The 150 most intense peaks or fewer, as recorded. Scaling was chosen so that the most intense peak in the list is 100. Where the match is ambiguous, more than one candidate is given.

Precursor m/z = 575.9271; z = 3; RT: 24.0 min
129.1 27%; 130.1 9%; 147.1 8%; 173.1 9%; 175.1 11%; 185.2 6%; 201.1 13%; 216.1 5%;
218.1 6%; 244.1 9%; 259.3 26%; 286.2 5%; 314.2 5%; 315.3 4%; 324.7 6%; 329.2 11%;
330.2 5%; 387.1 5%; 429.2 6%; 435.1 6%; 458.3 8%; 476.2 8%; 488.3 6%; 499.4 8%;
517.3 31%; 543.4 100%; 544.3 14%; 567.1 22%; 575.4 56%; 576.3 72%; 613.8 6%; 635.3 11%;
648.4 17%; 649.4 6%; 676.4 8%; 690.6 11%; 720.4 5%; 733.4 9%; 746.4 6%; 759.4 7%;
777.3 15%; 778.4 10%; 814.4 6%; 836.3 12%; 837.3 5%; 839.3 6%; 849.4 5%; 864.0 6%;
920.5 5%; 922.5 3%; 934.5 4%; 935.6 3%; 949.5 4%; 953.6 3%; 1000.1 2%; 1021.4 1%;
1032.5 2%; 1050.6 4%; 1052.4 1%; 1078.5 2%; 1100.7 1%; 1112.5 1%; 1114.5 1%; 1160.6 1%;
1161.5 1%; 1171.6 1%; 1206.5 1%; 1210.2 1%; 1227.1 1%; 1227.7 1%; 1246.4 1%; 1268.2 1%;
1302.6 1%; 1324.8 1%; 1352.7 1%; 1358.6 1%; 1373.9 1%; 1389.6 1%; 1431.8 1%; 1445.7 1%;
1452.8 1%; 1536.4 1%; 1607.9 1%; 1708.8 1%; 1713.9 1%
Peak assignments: 147.1 y1 | 218.1 y2 | 476.2 y4 | 648.4 y6 | 324.7 y6^2+ | 777.3 y7 | 1050.6 y10 | 676.4 b6 | 733.4 b7 | 836.3 b8 | 949.5 b9 | 1078.5 b10 | 690.6 b13^2+ | 129.1 y1-H2O | 201.1 y2-NH3 | 329.2 y3-H2O | 458.3 y4-H2O | 759.4 y7-H2O | 488.3 y9-H2O^2+ | 1032.5 y10-H2O | 567.1 y11-NH3^2+ | 259.3 b2-NH3 | 387.1 b3-H2O | 649.4 y6 iso1 | 837.3 b8 iso1
Interpretation: KM[Oxidation]EDGVGCLETAEEAK
Probability correct: 0.99
Calculated monoisotopic mass: 1724.7597 Da | Error: -0.1 ppm | Share of listed intensity explained: 35% | Bonds covered: 9 of 15 | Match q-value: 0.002 | Protein: Myosin-9 (Myh9, Q8VDD5) | Location: 1372-1387 | Species: Mus musculus | Neutral mass: 1724.759 Da | Order taken from the database: K1-V6, T11-A12

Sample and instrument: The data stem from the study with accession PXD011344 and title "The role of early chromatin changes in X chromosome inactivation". The biological material was derived from Mus musculus. Sample details: strain: TX1072 female embryonic stem cell line or derived clone; material: embryonic stem cell nuclear extract; extract: anti-FLAG immunoprecipitation, on-bead digest. Digestion protease: trypsin. Fragmentation by HCD; spectra measured on Orbitrap Fusion. Fragment masses are of low resolution, good to about 0.5 m/z.